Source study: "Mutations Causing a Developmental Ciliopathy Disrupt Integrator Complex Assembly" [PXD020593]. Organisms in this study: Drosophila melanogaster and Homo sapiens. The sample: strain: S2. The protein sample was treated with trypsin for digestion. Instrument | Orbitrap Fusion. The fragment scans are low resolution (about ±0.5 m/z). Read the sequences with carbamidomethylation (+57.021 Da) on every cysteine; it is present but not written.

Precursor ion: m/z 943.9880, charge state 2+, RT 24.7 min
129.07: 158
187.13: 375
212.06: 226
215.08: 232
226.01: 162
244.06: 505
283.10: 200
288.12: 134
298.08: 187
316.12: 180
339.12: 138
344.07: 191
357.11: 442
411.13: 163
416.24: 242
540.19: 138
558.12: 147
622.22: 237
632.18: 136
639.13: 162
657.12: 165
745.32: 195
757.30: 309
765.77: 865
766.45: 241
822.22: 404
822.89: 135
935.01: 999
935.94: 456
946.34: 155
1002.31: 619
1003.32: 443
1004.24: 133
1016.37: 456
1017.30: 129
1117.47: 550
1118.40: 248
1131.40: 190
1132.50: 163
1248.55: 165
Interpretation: QDLPNAMTAAELTDKLR 99%
Formula: C79H135N23O28S | Theoretical neutral mass: 1885.9568 Da | Error: +2.5 ppm | Intensity explained: 55% | Backbone bonds with an ion: 9 of 16 | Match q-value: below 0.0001 | Neutral mass: 1885.961 Da | Residues the ladder does not order: Q1-D2, P4-A6, A9-E11, T13-D14, L16-R17
Matched peaks: prec-H2O++ = 935.01, y14++ = 765.77, y10 = 1117.47, b2 = 244.06, y9 = 1016.37, b3 = 357.11, y15++ = 822.22, y10 isotope = 1118.40, y3 = 416.24, b6-NH3 = 622.22, y6 = 745.32, y11 = 1248.55, b6 = 639.13, b2-H2O = 226.01, b3-H2O = 339.12, a5 = 540.19, y5 = 632.18, y2 = 288.12, y9 isotope = 1017.30